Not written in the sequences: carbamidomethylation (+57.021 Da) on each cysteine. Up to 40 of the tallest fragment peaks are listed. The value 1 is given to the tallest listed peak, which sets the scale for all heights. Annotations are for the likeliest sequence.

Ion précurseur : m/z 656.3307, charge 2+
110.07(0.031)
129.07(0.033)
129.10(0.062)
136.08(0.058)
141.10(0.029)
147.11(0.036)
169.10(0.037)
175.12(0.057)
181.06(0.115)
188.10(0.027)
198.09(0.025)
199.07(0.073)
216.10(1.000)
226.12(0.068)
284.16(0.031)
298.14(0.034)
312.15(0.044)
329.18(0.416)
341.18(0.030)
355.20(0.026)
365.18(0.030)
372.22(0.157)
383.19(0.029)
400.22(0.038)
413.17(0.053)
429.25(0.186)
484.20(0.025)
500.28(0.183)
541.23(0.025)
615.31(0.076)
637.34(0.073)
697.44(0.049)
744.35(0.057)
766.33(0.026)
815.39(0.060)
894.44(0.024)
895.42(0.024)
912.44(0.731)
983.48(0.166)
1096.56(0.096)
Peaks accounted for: internal AG = 129.07, y1-H2O = 129.10, internal AP-CO = 141.10, y1 = 147.11, internal AP = 169.10, a2 = 188.10, b2-H2O = 198.09, b2-NH3 = 199.07, b2 = 216.10, internal PQ = 226.12, internal PAE = 298.14, b3-NH3 = 312.15, b3 = 329.18, y3-NH3 = 355.20, y3 = 372.22, b4-NH3 = 383.19, b4 = 400.22, internal PAED = 413.17, y4 = 429.25, internal PAEDA = 484.20, y5 = 500.28, internal PAEDAG = 541.23, y6 = 615.31, y7 = 744.35, y8 = 815.39, y9-H2O = 894.44, y9-NH3 = 895.42, y9 = 912.44, y10 = 983.48, y11 = 1096.56
Call: SQLAPAEDAGPQK (99%)
PTMs: none | Formula: C55H90N16O21 | Backbone bonds with an ion: 10 of 12 | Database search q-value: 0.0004 | Observed mass: 1310.647 Da | Order taken from the database: S1-Q2, P11-Q12

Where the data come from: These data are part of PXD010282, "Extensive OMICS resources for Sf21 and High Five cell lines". Organisms in this study: Spodoptera frugiperda and Trichoplusia ni. The sample: strain: Sf21; material: cells; extract: tryptic peptides, high pH reversed-phase prefractionated; method: MaxQuant Andromeda peak list, HCD FTMS. Proteolysis: trypsin. Fragment peaks have been charge-reduced to 1+ wherever their charge could be determined.